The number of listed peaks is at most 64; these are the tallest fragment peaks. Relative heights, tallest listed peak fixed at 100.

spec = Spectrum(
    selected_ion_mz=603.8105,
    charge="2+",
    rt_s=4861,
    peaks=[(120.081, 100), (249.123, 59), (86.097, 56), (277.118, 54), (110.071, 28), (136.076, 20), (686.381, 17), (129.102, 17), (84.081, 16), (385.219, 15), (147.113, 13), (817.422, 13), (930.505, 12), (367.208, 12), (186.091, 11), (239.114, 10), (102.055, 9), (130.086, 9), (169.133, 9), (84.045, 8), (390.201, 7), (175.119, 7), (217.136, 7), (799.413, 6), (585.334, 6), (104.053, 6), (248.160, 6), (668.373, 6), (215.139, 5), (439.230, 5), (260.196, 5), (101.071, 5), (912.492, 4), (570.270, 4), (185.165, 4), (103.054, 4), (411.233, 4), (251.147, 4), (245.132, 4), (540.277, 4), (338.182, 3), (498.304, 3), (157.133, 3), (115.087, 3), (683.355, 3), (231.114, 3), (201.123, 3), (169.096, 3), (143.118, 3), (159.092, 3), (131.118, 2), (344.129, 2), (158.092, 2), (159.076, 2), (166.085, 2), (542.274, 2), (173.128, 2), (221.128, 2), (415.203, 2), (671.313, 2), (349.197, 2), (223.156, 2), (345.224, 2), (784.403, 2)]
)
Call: FELMTSLHTK
ID confidence: 99%
Modifications: none
Elemental formula: C54H87N13O16S
Calculated mass: 1205.6114 Da
Matched intensity: 80%
Bond coverage: 8 of 9
Species: Homo sapiens
Observed mass: 1205.606 Da
Assignments: 147.113 [y1]; 248.160 [y2]; 385.219 [y3]; 498.304 [y4]; 585.334 [y5]; 686.381 [y6]; 817.422 [y7]; 930.505 [y8]; 277.118 [b2]; 390.201 [b3]; 129.102 [y1-H2O]; 130.086 [y1-NH3]; 367.208 [y3-H2O]; 668.373 [y6-H2O]; 799.413 [y7-H2O]; 912.492 [y8-H2O]; 249.123 [a2]; 173.128 [internal SL-CO]; 201.123 [internal SL]; 217.136 [internal LM-CO]; 223.156 [internal LH-CO]; 239.114 [internal HT]; 245.132 [internal LM]; 251.147 [internal LH]; 338.182 [internal SLH]; 439.230 [internal TSLH]; 84.045 [imm E-H2O]; 84.081 [imm K-NH3]; 86.097 [imm L/I]; 102.055 [imm E]; 104.053 [imm M]; 110.071 [imm H]; 120.081 [imm F]

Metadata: Sample organism: Homo sapiens. Experimental condition: material: colon mucosa biopsy (sigmoid); clinical group: ulcerative colitis (non-inflamed tissue); method: nanoLC C18, Q Exactive Plus, positive DDA, label-free. Which fragmentation method? HCD.